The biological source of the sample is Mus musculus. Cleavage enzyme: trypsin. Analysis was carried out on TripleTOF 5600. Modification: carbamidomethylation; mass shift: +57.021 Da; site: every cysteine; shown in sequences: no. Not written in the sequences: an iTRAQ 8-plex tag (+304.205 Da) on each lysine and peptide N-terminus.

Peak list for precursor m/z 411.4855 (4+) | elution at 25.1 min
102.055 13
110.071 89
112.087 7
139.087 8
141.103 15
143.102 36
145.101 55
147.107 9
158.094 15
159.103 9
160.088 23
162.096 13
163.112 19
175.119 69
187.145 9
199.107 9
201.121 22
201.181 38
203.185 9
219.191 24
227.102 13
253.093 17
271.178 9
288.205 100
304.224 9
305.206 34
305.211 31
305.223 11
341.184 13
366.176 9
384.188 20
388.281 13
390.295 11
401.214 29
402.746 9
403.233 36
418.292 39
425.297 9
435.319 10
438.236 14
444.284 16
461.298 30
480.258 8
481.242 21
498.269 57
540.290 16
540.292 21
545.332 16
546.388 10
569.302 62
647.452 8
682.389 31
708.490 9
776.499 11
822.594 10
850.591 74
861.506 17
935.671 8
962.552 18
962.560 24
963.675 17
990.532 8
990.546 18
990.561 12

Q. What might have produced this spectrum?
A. {"RTLEGELHDLR": "near certain"}

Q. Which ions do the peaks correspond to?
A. 175.119 y1, 288.205 y2, 403.233 y3, 540.290 y4, 402.746 b4^2, 861.506 b5, 990.546 b6, 158.094 y1-NH3, 271.178 y2-NH3, 545.332 b2-NH3, 647.452 a3, 962.560 a6, 366.176 internal LHD, 102.055 imm E, 110.071 imm H, 112.087 imm R-NH3, 305.211 tag ion

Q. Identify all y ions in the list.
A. y1, y2, y3 and y4.

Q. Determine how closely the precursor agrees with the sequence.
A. Since the calculated m/z is 411.4849, the error works out to +1.4 ppm.